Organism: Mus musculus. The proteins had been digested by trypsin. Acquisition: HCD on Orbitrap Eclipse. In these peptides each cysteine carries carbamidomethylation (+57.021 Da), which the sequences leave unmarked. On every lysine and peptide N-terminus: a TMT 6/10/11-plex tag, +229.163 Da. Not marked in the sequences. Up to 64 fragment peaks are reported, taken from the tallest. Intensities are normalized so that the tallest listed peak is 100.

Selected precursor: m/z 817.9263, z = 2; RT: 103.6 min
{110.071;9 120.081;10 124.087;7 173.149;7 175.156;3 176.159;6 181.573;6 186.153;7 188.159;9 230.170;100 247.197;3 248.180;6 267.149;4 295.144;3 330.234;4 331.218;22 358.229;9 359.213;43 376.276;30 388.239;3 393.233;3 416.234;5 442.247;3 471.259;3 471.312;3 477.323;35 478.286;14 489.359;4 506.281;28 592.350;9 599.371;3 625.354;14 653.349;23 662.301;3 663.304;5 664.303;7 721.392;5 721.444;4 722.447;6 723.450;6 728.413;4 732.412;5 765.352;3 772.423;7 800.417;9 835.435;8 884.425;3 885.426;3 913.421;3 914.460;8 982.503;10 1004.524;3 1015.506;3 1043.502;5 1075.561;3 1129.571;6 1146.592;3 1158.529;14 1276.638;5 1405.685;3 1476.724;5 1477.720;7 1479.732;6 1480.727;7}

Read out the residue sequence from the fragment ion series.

The precursor at m/z 817.9263 with charge 2+ has a neutral mass of 1633.838 Da.

y ladder, read from the C-terminal end, beginning with water plus a proton (19.018):
y1 376.276: +357.258 = K(+229.16)
y2 477.323: +101.047 = T
y3 592.350: +115.027 = D
y4 721.392: +129.042 = E
y5 835.435: +114.043 = N
y6 982.503: +147.068 = F
y7 1129.571: +147.068 = F
y8 1276.638: +147.067 = F
MH+ minus the last y ion: 358.21 = E with the terminal +229.16

In the b series, reading runs from the N-terminus and begins at a proton (1.007):
b1 359.213: +358.206 = E with the terminal +229.16
b2 506.281: +147.068 = F
b3 653.349: +147.068 = F
b4 800.417: +147.068 = F
b5 914.460: +114.043 = N
b6 1043.502: +129.042 = E
b7 1158.529: +115.027 = D
Remaining mass between the last b ion and MH+ - H2O: 458.31 = perhaps K(+229.16) + T (order unknown)

Matched peptide: EFFFNEDTK. Calculated mass: 1633.839 Da.

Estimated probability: 99%
What each peak is: 230.170 is intact tag; 359.213 is b1; 477.323 is y2; 376.276 is y1; 506.281 is b2; 653.349 is b3; 331.218 is a1; 625.354 is a3; 1158.529 is b7; 478.286 is a2; 982.503 is y6; 120.081 is imm(F); 800.417 is b4; 592.350 is y3; 835.435 is y5; 914.460 is b5; 772.423 is a4; 1129.571 is y7; 1276.638 is y8; 721.392 is y4; 1043.502 is b6; 267.149 is int(FF-CO); 1015.506 is a6; 295.144 is int(FF)